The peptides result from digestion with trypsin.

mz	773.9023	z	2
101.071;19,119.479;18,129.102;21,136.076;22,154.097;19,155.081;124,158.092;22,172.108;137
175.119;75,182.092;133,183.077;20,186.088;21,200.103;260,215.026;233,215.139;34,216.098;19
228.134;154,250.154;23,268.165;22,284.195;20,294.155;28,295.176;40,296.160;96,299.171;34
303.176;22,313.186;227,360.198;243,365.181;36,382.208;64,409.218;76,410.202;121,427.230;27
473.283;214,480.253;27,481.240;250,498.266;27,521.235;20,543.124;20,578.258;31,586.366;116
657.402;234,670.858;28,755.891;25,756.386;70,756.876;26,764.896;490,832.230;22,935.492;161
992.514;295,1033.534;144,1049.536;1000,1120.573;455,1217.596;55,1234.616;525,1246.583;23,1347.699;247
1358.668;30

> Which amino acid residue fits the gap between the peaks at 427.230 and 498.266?
They sit 71.036 apart, and that matches alanine (A) (residue mass 71.037).

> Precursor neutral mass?
(m/z − 1.00728) × 2 = 1545.790 Da.

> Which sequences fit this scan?
QALNAGGYDAIIGGAR
Confidence: secure, 99%

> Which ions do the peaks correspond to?
y1 175.119; y3 303.176; y4 360.198; y5 473.283; y6 586.366; y7 657.402; y9 935.492; y10 992.514; y11 1049.536; y12 1120.573; y13 1234.616; y14 1347.699; b2 200.103; b3 313.186; b4 427.230; b5 498.266; y1-17 158.092; y13-17 1217.596; b2-18 182.092; b2-17 183.077; b3-18 295.176; b3-17 296.160; b4-18 409.218; b4-17 410.202; b5-18 480.253; b5-17 481.240; a1 101.071; a2 172.108; parent-18^2+ 764.896; internal NA 186.088; internal LN 228.134; internal IIG 284.195; internal ALN 299.171; immonium Y 136.076

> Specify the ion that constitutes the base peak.
You are looking at y11 at m/z 1049.536, which corresponds to the last 11 residues (GGYDAIIGGAR), charge 1+.

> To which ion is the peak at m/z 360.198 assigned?
That's y4 at m/z 360.198, in other words the last 4 residues (GGAR), charge 1+.

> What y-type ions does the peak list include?
y1, y3, y4, y5, y6, y7, y9, y10, y11, y12, y13 and y14.